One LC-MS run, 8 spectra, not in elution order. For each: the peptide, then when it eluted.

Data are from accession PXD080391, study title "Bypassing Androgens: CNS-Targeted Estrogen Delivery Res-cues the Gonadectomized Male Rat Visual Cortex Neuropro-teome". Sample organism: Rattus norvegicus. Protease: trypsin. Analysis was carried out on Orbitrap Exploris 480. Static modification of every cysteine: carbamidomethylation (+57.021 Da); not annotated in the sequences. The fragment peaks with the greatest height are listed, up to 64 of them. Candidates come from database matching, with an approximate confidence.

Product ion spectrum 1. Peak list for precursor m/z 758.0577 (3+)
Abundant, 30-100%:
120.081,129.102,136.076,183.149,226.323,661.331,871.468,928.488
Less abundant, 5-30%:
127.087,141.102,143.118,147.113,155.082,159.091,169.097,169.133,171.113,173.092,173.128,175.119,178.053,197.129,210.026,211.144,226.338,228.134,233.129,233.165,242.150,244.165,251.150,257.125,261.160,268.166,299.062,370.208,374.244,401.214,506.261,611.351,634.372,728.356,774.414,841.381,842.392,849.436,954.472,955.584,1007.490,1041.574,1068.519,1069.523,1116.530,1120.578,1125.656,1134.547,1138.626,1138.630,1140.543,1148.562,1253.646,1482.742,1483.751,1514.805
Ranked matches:
1. LGAGAAGLYDSGTPLGPLPYPER (99%)
Peak assignments: y5 (661.331), y8 (928.488), y7 (871.468), imm Y (136.076), y1 (175.119), int. PLG (268.166), y3 (401.214), y9 (1041.574), b13-H2O (1116.530), y10 (1138.626), b9 (774.414), y20-NH3++ (1007.490), b2 (171.113), b13 (1134.547), b3 (242.150), b8 (611.351), a2 (143.118), int. GAGA (257.125), b5 (370.208)
Further peaks fit a co-eluting peptide: HIAQLAGNSDLILPVPAFNVINGGSHAGNK/4 at m/z 756.90, with y1 (147.113), b2 (251.150), b6 (634.372), y10 (954.472), b11 (1120.578), y15 (1482.742)
tR = 80.9 min

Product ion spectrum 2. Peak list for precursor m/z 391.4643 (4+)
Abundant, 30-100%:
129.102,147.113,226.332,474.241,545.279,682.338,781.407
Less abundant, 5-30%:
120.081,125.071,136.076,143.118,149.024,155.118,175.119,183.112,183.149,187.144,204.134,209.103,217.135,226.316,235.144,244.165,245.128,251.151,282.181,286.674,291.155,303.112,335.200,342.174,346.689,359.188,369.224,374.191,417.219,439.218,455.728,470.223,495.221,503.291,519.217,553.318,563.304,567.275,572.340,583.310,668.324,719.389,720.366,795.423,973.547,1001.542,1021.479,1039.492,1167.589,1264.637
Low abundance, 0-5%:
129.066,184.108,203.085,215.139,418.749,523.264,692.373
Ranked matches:
1. KAVPKEDIHAGGGGAR (99%)
Peak assignments: y6 (474.241), y7 (545.279), y8 (682.338), y13 (1264.637), y1 (175.119), y5 (417.219), b2-NH3 (183.112), y12 (1167.589), y9 (795.423), b3-NH3 (282.181), y10++ (455.728), y11-H2O (1021.479), int. PKEDIH (720.366), y11 (1039.492), int. PKED (470.223), int. PKEDI (583.310), int. EDIH (495.221), b9-NH3 (1001.542)
tR = 15.3 min

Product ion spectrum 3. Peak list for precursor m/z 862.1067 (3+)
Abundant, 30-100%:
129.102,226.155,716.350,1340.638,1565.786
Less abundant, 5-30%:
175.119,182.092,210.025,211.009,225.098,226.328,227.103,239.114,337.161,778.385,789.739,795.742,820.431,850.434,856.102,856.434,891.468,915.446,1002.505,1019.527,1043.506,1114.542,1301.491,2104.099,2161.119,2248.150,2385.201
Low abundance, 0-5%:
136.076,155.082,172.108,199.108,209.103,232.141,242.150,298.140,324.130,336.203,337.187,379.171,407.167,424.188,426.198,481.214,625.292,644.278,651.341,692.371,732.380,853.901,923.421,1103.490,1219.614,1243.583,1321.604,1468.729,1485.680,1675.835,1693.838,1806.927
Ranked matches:
1. QAHSGPTVLQPKPEAQAQPQMQGR (99%)
Peak assignments: y12 (1340.638), int. PK (226.155), y14 (1565.786), y6 (716.350), p-NH3+++ (856.434), b10-NH3 (1002.505), y21 (2248.150), y20 (2161.119), y8 (915.446), b10 (1019.527), p-H2O+++ (856.102), b3 (337.161), y10 (1114.542), y22+++ (795.742), b8 (778.385), y9 (1043.506), b9 (891.468), int. HS (225.098), y19 (2104.099), y1 (175.119), b2-H2O (182.092), y22 (2385.201), int. PE (227.103), b4-NH3 (407.167), y16 (1806.927), int. PEA (298.140), y11 (1243.583), y15-H2O (1675.835), y13 (1468.729), int. PEAQ (426.198), b5 (481.214), int. GP (155.082), y2 (232.141), int. PEAQAQ (625.292), int. HSGP (379.171), y23-H2O++ (1219.614), y15 (1693.838), int. PKPEAQ (651.341), a2 (172.108), int. AH (209.103), int. PT (199.108), int. LQ (242.150)
tR = 35.7 min

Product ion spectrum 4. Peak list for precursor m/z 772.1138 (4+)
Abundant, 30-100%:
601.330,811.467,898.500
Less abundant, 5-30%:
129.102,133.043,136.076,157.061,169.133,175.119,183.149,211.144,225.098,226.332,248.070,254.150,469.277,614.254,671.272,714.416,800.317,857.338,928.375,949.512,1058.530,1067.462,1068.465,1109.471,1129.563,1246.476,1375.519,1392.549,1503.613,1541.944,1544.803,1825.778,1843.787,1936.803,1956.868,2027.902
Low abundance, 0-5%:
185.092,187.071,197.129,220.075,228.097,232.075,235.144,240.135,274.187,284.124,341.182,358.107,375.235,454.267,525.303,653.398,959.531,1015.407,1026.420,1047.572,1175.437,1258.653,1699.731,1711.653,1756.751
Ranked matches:
1. HSSSSGAGEGASCAEKPVGSLACSPLPETVR (99%)
Peak assignments: y7 (811.467), y5 (601.330), y8 (898.500), y9 (1058.530), b10 (857.338), b11 (928.375), imm C(cam) (133.043), b9 (800.317), b15 (1375.519), b20-H2O (1825.778), b20 (1843.787), int. PL-CO (183.149), b7 (614.254), y1 (175.119), y6 (714.416), b8 (671.272), b2 (225.098), y10 (1129.563), b22 (2027.902), int. PL (211.144), b14 (1246.476), int. PV-CO (169.133), b21 (1956.868), int. SC (248.070), b16 (1503.613), int. PVG (254.150), b18 (1699.731), b13 (1175.437), y3 (375.235), int. SC-CO (220.075), int. GE (187.071), int. PVGSLA (525.303), b19 (1756.751), int. PVGS (341.182), b12 (1015.407), int. EKPV (454.267), y2 (274.187), int. CA (232.075), int. SP (185.092), int. PV (197.129)
tR = 50.1 min

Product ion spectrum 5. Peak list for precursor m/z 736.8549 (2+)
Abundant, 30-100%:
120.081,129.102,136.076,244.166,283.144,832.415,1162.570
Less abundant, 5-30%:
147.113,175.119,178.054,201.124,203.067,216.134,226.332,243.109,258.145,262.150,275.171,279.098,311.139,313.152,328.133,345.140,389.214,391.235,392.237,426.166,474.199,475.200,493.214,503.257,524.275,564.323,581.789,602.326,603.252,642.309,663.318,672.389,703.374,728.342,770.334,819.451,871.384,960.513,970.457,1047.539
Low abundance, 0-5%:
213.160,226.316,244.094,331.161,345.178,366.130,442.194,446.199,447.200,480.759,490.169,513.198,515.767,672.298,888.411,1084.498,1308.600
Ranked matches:
1. FYDSKETVNNQK (99%)
Peak assignments: imm F (120.081), a2 (283.144), y1-H2O (129.102), imm Y (136.076), y7 (832.415), y10 (1162.570), y6 (703.374), y1 (147.113), b2 (311.139), y4 (503.257), b3 (426.166), y9 (1047.539), y2-NH3 (258.145), y8 (960.513), y10++ (581.789), y5 (602.326), y11++ (663.318), y9++ (524.275), int. SK (216.134), y3 (389.214), y2 (275.171), p-NH3++ (728.342), b6 (770.334), b7 (871.384), int. DS (203.067), int. DSK-H2O (313.152), int. YD (279.098), int. TV (201.124), b8 (970.457), int. NQ (243.109), int. SKE (345.178), b9 (1084.498), b4 (513.198), int. YDS (366.130), int. DSK (331.161), y8++ (480.759), y9-NH3++ (515.767)
tR = 23.5 min

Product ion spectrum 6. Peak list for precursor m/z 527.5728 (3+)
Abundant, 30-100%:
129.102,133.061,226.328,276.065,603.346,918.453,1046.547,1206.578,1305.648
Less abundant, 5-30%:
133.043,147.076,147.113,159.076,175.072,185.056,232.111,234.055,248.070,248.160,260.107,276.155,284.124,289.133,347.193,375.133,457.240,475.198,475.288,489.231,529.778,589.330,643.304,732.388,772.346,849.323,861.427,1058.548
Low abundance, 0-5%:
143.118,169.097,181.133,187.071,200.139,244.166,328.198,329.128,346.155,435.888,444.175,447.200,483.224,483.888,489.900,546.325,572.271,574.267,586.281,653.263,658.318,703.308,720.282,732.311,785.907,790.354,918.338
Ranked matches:
1. DCVCKGEEGAKAEK (99%)
Peak assignments: y1-H2O (129.102), y11 (1206.578), b2 (276.065), y9 (918.453), y6 (603.346), y10 (1046.547), y12 (1305.648), y1 (147.113), y7 (732.388), a2 (248.070), int. CK (289.133), y3 (347.193), int. CV-CO (232.111), int. GE-CO (159.076), imm C(cam) (133.043), int. CV (260.107), y13+++ (489.231), y4 (475.288), y2 (276.155), b7 (849.323), b3 (375.133), int. CKGE (475.198), y8 (861.427), b6 (720.282), y5 (546.325), int. GAKA (328.198), int. AK (200.139), int. GE (187.071), y12+++ (435.888), int. CKG (346.155)
tR = 14.8 min

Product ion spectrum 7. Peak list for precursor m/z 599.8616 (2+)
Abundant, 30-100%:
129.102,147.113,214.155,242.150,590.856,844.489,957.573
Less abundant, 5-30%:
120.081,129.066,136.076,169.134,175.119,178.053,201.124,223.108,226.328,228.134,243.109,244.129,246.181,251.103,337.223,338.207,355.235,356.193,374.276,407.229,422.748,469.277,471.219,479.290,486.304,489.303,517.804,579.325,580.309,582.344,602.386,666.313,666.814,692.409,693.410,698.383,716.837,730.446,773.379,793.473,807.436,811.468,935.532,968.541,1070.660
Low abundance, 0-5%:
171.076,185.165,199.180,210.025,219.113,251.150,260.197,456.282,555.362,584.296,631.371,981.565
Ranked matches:
1. QILNQIDKVK (99%)
Peak assignments: a2 (214.155), y1-H2O (129.102), y8 (957.573), p-H2O++ (590.856), y7 (844.489), y1 (147.113), b2 (242.150), y5 (602.386), y3 (374.276), y2 (246.181), y4 (489.303), int. LNQ (356.193), b7-H2O (807.436), y6 (730.446), int. NQ (243.109), b5-NH3 (580.309), b8-H2O (935.532), int. LN (228.134), b6-H2O (692.409), int. DK (244.129), b4 (469.277), y8++ (479.290), b3-H2O (337.223), b5-H2O (579.325), y7++ (422.748), b9-H2O++ (517.804), b3-NH3 (338.207), b3 (355.235), y9 (1070.660), int. NQID (471.219), int. IDKV (456.282)
tR = 38.0 min

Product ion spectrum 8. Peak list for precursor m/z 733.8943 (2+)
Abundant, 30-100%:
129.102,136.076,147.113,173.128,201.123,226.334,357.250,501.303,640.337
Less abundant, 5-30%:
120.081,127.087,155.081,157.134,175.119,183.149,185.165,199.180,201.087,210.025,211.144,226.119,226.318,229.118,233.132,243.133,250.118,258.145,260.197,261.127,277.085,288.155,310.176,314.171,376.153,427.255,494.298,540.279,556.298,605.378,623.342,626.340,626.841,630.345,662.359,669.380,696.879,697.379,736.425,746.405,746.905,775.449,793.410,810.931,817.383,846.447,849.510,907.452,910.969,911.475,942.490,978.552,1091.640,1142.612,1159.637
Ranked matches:
1. VEM(+15.99)LEIIEAIYK (99%)
Peak assignments: imm Y (136.076), a2 (201.123), y1-H2O (129.102), y1 (147.113), b2 (229.118), y2 (310.176), y6 (736.425), y8 (978.552), y7 (849.510), b3 (376.153), int. IEA (314.171), y9 (1091.640), y5 (623.342), y4 (494.298), int. IIEA (427.255)
tR = 81.7 min